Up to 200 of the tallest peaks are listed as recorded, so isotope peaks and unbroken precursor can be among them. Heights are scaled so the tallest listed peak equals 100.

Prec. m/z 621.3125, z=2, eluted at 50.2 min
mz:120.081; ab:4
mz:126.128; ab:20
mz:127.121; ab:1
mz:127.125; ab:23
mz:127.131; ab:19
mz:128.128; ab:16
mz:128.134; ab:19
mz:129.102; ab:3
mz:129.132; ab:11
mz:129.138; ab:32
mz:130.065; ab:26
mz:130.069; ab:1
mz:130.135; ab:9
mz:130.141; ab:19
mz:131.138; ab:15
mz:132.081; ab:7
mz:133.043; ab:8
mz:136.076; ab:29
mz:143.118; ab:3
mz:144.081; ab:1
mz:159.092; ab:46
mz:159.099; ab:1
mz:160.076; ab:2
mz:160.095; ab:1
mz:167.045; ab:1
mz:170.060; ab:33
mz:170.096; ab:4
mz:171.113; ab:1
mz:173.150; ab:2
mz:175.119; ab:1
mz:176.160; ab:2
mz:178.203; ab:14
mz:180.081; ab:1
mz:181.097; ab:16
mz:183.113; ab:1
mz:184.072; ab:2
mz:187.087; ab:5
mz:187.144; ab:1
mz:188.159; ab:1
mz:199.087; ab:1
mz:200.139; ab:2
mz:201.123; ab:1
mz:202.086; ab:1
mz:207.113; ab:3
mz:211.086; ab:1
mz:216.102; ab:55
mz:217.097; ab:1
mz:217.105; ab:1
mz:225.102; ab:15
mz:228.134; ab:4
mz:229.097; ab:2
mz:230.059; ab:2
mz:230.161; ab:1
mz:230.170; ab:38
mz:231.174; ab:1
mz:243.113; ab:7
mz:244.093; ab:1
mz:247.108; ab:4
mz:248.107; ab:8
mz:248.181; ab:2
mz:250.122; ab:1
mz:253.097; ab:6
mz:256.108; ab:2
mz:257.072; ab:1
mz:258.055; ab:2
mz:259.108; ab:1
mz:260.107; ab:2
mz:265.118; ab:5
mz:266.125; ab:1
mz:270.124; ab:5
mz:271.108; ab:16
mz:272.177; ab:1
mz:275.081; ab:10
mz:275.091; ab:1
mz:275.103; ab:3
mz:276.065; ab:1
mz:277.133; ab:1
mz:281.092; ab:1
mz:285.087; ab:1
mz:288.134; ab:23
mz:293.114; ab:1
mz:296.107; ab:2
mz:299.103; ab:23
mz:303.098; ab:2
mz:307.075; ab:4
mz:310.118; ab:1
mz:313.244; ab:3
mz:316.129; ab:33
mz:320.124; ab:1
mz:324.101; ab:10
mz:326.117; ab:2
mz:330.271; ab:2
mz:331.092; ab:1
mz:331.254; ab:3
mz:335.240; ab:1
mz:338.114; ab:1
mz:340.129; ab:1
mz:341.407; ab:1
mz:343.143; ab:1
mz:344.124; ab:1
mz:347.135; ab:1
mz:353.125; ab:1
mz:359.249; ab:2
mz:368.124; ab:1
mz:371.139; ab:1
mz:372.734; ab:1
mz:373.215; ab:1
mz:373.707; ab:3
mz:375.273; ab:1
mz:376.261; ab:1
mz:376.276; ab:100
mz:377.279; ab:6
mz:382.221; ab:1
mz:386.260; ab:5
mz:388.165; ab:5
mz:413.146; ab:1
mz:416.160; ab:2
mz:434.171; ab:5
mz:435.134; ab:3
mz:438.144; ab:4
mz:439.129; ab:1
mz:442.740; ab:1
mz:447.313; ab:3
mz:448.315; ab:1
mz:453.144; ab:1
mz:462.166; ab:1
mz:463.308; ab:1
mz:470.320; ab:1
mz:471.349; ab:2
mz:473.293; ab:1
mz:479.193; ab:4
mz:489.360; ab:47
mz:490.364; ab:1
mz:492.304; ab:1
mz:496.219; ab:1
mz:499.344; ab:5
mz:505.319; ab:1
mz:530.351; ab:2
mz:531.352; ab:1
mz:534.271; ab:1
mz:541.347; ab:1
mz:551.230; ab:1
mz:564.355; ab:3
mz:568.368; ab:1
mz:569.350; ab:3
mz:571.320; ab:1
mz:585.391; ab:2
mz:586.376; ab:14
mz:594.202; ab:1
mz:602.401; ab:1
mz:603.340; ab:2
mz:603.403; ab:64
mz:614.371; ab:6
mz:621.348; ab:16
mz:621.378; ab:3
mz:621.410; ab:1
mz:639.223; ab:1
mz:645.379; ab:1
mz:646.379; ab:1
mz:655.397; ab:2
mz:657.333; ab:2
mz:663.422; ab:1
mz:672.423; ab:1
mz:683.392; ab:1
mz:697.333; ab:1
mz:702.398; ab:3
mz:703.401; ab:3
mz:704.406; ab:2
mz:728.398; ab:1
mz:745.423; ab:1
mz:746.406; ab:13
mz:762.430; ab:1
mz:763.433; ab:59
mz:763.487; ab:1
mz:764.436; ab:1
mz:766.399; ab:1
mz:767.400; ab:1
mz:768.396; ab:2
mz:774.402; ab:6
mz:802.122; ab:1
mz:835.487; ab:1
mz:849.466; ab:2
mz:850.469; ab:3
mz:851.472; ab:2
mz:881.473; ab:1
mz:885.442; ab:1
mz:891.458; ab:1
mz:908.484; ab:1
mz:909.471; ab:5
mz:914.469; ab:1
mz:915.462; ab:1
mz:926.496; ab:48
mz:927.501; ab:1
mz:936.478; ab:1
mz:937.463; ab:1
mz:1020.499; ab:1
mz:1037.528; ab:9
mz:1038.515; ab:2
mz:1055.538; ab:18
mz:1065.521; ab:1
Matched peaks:
376.276	y1 +K[+229.1629]
489.360	y2 +L
603.403	y3 +N
763.433	y4 +C[+57.0215]
382.221	y4++
926.496	y5 +Y
1055.538	y6 +E
316.129	b2 +WE
479.193	b3 +Y
639.223	b4 +C[+57.0215]
359.249	y1-NH3
471.349	y2-H2O
585.391	y3-H2O
586.376	y3-NH3
745.423	y4-H2O
746.406	y4-NH3
373.707	y4-NH3++
909.471	y5-NH3
1037.528	y6-H2O
1038.515	y6-NH3
288.134	a2
200.139	int(NL-CO)
228.134	int(NL)
265.118	int(EY-CO)
275.081	int(C[+57.0215]N)
275.103	int(EY-H2O)
293.114	int(EY)
296.107	int(YC[+57.0215]-CO)
324.101	int(YC[+57.0215])
388.165	int(C[+57.0215]NL)
435.134	int(EYC[+57.0215]-H2O)
438.144	int(YC[+57.0215]N)
453.144	int(EYC[+57.0215])
551.230	int(YC[+57.0215]NL)
133.043	imm C(cam)
136.076	imm Y
159.092	imm W
230.170	cleaved tag
126.128	tag reporter
127.121	tag reporter
127.125	tag reporter
127.131	tag reporter
128.128	tag reporter
128.134	tag reporter
129.132	tag reporter
129.138	tag reporter
130.135	tag reporter
130.141	tag reporter
131.138	tag reporter
160.095	imm W M+1
231.174	cleaved tag M+1
266.125	int(EY-CO) M+1
377.279	y1 M+1
490.364	y2 M+1
764.436	y4 M+1
927.501	y5 M+1
Putative peptide: WEYC[+57.0215]NLK[+229.1629], probability 99%
Mods: carbamidomethylation on C4 and a TMT 6/10/11-plex tag on K7
Elemental formula: C54[13C]4H85N12[15N]O15S
Calculated monoisotopic mass: 1240.6113 Da
Mass error: -0.7 ppm
Matched intensity: 64%
Bond coverage: 6 of 6
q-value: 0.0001
Protein's organism: Mus musculus
Neutral mass: 1240.610 Da

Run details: Origin (species): Mus musculus. The sample: run type: fraction series; material: liver; genotype: Hlcs floxed; time: 24 h fasted; tmt mix: eGFP-injected control and iCre-injected Hlcs liver knockout; fraction: 15. Enzyme: trypsin. The fragmentation method was HCD, and the measurements were made on Orbitrap Fusion Lumos.